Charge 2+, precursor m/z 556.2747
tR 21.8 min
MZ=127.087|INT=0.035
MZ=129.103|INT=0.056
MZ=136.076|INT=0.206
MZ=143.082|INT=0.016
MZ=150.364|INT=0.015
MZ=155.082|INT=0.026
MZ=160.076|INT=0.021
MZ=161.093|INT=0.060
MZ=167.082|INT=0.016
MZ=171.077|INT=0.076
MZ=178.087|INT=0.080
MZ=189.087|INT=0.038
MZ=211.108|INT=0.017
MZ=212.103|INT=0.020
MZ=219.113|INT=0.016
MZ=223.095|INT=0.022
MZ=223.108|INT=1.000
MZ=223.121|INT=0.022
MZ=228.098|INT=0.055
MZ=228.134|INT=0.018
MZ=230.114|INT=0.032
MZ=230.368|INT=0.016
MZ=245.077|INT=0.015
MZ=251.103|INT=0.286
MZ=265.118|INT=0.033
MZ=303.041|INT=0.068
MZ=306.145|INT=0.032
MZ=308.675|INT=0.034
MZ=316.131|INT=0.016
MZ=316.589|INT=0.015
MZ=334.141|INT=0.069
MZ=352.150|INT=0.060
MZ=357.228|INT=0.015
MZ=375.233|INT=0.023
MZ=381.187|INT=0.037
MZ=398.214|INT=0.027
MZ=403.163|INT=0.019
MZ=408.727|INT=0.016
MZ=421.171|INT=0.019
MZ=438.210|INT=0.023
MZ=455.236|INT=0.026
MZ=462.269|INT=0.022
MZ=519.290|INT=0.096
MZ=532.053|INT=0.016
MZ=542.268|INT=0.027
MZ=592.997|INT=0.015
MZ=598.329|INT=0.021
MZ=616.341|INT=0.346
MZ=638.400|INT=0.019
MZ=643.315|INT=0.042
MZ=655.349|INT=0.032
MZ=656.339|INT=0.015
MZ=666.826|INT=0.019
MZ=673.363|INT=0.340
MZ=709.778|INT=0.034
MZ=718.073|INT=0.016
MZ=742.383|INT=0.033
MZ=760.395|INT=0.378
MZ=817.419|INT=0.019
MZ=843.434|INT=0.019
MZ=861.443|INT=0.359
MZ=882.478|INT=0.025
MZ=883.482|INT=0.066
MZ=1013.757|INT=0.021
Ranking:
#1 SYTSGPGSRIS	very high, 99%
Formula: C46H74N14O18 | Theoretical neutral mass: 1110.5306 Da | Mass error: +3.9 ppm | Termini: one end was not made by the enzyme | Order not shown by the fragments: S1-Y2, R9-S11
Annotated peaks: [(375.233, "y3 +RIS"), (462.269, "y4 +S"), (519.290, "y5 +G"), (616.341, "y6 +P"), (308.675, "y6++"), (673.363, "y7 +G"), (760.395, "y8 +S"), (861.443, "y9 +T"), (251.103, "b2 +SY"), (352.150, "b3 +T"), (357.228, "y3-H2O"), (598.329, "y6-H2O"), (655.349, "y7-H2O"), (656.339, "y7-NH3"), (742.383, "y8-H2O"), (843.434, "y9-H2O"), (334.141, "b3-H2O"), (421.171, "b4-H2O"), (223.108, "a2"), (127.087, "int(GP-CO)"), (155.082, "int(GP)"), (161.093, "int(TS-CO)"), (171.077, "int(TS-H2O)"), (189.087, "int(TS)"), (212.103, "int(GPG)"), (265.118, "int(YT)"), (398.214, "int(PGSR)"), (136.076, "imm Y")]

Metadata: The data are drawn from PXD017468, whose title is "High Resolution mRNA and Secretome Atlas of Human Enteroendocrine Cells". Derived from Homo sapiens. The proteins underwent trypsin digestion. The measurements used Q Exactive HF as the mass spectrometer and HCD for fragmentation.